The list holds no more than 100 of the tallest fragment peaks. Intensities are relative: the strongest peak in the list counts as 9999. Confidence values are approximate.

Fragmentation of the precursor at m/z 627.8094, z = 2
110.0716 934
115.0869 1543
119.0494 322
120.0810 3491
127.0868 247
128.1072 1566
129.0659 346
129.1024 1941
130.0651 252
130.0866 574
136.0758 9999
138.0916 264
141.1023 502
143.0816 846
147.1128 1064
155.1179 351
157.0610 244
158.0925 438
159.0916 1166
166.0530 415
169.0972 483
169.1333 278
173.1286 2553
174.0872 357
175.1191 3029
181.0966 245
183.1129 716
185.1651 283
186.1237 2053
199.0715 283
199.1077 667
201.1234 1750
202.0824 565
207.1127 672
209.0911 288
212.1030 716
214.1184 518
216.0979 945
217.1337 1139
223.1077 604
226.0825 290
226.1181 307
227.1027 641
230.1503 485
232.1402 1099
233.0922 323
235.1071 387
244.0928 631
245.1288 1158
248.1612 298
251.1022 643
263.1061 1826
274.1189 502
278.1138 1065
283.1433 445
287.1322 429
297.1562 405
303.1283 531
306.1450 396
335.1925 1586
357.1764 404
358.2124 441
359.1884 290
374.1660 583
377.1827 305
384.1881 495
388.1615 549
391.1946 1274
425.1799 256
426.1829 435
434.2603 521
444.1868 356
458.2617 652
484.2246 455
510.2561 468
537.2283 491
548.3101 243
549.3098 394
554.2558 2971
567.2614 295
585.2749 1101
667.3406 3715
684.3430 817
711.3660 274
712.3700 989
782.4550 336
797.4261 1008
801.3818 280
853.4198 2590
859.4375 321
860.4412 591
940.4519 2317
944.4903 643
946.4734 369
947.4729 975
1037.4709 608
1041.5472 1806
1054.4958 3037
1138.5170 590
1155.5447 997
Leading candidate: VTNSWLYSER 0.99
Mods: none
Monoisotopic mass: 1253.6041 Da
Precursor error: +0.2 ppm
Intensity explained: 48%
Bonds covered: 8 of 9
Precursor neutral mass: 1253.604 Da
Order not shown by the fragments: S8-E9
Assignments:
* 136.0758 = immonium Y
* 158.0925 = y1-NH3
* 159.0916 = immonium W
* 173.1286 = a2
* 174.0872 = internal NS-CO
* 175.1191 = y1
* 183.1129 = b2-H2O
* 201.1234 = b2
* 202.0824 = internal NS
* 216.0979 = internal TN
* 223.1077 = internal YS-CO
* 233.0922 = internal YS-H2O
* 251.1022 = internal YS
* 274.1189 = internal SW
* 287.1322 = y2-NH3
* 297.1562 = b3-H2O
* 303.1283 = internal TNS
* 374.1660 = y3-NH3
* 384.1881 = b4-H2O
* 388.1615 = internal NSW
* 391.1946 = y3
* 537.2283 = y4-NH3
* 554.2558 = y4
* 667.3406 = y5
* 853.4198 = y6
* 940.4519 = y7
* 1037.4709 = y8-NH3
* 1054.4958 = y8
* 1138.5170 = y9-NH3
* 1155.5447 = y9

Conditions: The study covers Spodoptera frugiperda and Trichoplusia ni. The sample: strain: Sf21; material: cells; extract: tryptic peptides, high pH reversed-phase prefractionated; method: MaxQuant Andromeda peak list, HCD FTMS. Proteins were proteolysed with trypsin. Note that fragments of known charge are reported as if singly charged.